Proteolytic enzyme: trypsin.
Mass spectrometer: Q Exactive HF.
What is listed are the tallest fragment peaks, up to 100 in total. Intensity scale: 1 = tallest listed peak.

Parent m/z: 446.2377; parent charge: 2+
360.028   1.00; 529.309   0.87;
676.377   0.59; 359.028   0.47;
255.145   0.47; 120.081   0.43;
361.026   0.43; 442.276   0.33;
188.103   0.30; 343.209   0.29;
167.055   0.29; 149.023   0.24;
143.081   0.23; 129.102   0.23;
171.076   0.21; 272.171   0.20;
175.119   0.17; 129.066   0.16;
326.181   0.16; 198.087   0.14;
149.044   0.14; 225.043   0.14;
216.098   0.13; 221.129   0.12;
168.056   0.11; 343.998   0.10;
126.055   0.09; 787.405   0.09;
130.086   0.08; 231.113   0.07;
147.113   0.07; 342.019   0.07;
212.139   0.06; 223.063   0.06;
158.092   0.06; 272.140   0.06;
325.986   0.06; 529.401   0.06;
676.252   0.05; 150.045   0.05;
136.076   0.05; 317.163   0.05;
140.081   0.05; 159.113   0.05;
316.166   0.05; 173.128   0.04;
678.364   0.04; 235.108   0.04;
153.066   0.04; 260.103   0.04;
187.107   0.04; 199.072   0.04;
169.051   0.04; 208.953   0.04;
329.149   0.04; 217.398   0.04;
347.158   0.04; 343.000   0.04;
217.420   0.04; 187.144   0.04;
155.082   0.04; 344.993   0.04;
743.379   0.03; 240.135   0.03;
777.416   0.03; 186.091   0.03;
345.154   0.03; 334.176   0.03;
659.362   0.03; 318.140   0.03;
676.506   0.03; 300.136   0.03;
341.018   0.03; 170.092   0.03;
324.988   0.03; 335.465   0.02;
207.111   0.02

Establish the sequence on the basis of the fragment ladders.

Taking the precursor at m/z 446.2377 with its charge of 2+, we get a neutral mass of 890.461 Da.

Stepping through the y ions from the C-terminus, beginning from water plus a proton (19.018):
y1 175.119: +156.101 = R
y2 272.171: +97.052 = P
y3 343.209: +71.038 = A
y4 442.276: +99.067 = V
y5 529.309: +87.033 = S
y6 676.377: +147.068 = F
The last y ion falls 215.09 short of MH+, which corresponds to a gap consistent with N + T, or Q + S

Putting the steps together: (215.09 Da)FSVAPR. This is not a full sequence.

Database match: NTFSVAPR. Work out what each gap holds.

215.09 = NT (calculated 215.091)
Total: 890.461 Da calculated, 890.461 Da from the precursor.

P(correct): 0.99
Labelled peaks: 175.119 [y1]; 272.171 [y2]; 343.209 [y3]; 442.276 [y4]; 529.309 [y5]; 676.377 [y6]; 216.098 [b2]; 158.092 [y1-NH3]; 255.145 [y2-NH3]; 326.181 [y3-NH3]; 198.087 [b2-H2O]; 199.072 [b2-NH3]; 345.154 [b3-H2O]; 188.103 [a2]; 159.113 [int(SV-CO)]; 187.107 [int(SV)]; 207.111 [int(FS-CO)]; 235.108 [int(FS)]; 316.166 [int(FSV-H2O)]; 334.176 [int(FSV)]; 120.081 [immonium F]